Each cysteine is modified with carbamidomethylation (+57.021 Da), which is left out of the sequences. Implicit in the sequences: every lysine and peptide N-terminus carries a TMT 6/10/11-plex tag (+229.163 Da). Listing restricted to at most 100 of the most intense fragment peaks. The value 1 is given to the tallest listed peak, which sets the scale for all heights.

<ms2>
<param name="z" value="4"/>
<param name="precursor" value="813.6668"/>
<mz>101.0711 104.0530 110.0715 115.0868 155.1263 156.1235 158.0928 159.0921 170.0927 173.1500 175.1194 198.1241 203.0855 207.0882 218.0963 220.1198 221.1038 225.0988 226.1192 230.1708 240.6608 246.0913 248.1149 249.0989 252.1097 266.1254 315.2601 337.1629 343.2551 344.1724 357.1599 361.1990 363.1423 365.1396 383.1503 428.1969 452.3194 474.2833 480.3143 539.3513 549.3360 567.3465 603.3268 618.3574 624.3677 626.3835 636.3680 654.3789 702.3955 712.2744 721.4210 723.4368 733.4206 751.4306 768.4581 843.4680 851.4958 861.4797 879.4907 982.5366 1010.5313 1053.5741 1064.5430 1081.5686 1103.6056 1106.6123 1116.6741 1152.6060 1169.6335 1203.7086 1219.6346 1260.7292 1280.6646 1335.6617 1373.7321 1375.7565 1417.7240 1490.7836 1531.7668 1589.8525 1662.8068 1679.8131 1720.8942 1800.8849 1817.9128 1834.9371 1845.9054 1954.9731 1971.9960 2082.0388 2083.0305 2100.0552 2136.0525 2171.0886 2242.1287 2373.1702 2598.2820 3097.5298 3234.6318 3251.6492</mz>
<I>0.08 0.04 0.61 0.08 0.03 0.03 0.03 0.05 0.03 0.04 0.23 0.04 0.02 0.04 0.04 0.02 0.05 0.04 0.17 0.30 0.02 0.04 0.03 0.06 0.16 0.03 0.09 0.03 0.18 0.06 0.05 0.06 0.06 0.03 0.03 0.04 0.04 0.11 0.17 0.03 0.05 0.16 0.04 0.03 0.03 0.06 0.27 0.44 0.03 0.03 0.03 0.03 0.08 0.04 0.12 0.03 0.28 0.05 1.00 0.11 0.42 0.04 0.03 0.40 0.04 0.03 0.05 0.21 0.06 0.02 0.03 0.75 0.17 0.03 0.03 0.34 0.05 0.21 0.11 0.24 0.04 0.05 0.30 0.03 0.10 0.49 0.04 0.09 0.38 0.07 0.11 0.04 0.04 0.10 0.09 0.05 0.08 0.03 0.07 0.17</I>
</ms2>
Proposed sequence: LHSSPQMAAQHNMVDDGSGKVEIWR (0.99)
PTMs: only the fixed ones; Calculated monoisotopic mass: 3250.6381 Da; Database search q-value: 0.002; From protein: Scinderin (SCIN, Q9Y6U3); Position in protein: 378-402; Observed mass: 3250.638 Da; Order taken from the database: G19-K20
Peak labels: 879.4907: b6, 1260.7292: y9, 110.0715: H immonium, 1834.9371: y14, 654.3789: b4, 1010.5313: b7, 1081.5686: b8, 1971.9960: y15, 1375.7565: y10, 230.1708: whole tag, 1720.8942: y13, 851.4958: a6, 636.3680: b4-H2O, 1589.8525: y12, 175.1194: y1, 1152.6060: b9, 1490.7836: y11, 343.2551: b1, 3251.6492: prec, 480.3143: b2, 226.1192: int(PQ), 1280.6646: b10, 567.3465: b3, 252.1097: int(HN), 1531.7668: b12, 2083.0305: y16-NH3, 982.5366: a7, 474.2833: y3, 2171.0886: y17, 1817.9128: y14-NH3, 2242.1287: y18, 315.2601: a1, 1954.9731: y15-NH3, 733.4206: b5-H2O, 2598.2820: y21, 101.0711: Q immonium, 2082.0388: y16-H2O, 344.1724: y2-NH3, 626.3835: a4, 361.1990: y2, 2373.1702: y19, 357.1599: int(PQM), 1417.7240: b11, 159.0921: W immonium, 861.4797: b6-H2O, 549.3360: b3-H2O, 1116.6741: y7, 207.0882: int(HS-H2O), 603.3268: y4, 751.4306: b5, 2100.0552: y16, 428.1969: int(PQMA), 452.3194: a2, 1053.5741: a8, 218.0963: int(NM-CO), 198.1241: int(PQ-CO), 246.0913: int(NM), 104.0530: M immonium, 1662.8068: b13, 225.0988: int(HS), 383.1503: int(HNM), 539.3513: a3, 702.3955: y5, 266.1254: int(QH), 158.0928: y1-NH3, 1064.5430: b8-NH3, 723.4368: a5, 337.1629: int(AQH), 240.6608: b2^2, 1203.7086: y8, 203.0855: int(MA)

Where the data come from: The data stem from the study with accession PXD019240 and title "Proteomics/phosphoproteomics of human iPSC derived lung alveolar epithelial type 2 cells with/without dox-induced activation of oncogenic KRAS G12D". Source species: Homo sapiens. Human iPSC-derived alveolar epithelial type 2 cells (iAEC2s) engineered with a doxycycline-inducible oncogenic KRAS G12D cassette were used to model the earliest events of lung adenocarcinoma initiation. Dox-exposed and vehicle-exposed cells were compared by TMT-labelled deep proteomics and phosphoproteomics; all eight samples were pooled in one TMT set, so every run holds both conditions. Proteolysis: trypsin. Acquisition instrument: Q Exactive HF-X. Note that fragments of known charge are reported as if singly charged.